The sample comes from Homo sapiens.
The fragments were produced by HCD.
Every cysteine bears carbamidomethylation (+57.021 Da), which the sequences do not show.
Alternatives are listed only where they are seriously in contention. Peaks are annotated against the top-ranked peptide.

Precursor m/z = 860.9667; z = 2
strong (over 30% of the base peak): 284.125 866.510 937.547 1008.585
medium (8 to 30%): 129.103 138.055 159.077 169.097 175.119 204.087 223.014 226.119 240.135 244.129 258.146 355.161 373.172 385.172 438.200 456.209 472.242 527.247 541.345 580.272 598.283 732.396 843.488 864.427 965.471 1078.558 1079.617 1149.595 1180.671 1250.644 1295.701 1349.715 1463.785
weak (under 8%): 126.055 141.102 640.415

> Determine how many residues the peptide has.
A total of 18 residues.

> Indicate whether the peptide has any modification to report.
No modification to report.

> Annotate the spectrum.
y1 +R 175.119 | y5 541.345 | y6 +V 640.415 | y8 +PE 866.510 | y9 +A 937.547 | y10 +A 1008.585 | y11 +A 1079.617 | y12 +T 1180.671 | y13 +D 1295.701 | y15 +PA 1463.785 | y15++ 732.396 | b2 +SA 159.077 | b3 +V 258.146 | y14-NH3 1349.715 | b3-H2O 240.135 | int PA-CO 141.102 | int PA 169.097 | int PAD 284.125 | int PADT 385.172 | int PADTA 456.209 | int PADTAA 527.247

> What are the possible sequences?
SAVPADTAAAPEVGPVLR 0.99
Apparently also in the isolation window: DKEVTALTSQTEMLR (2+), giving b2 244.129 | b3 373.172 | b4 472.242 | y7 864.427 | y8 965.471 | y9 1078.558 | y10 1149.595 | y11 1250.644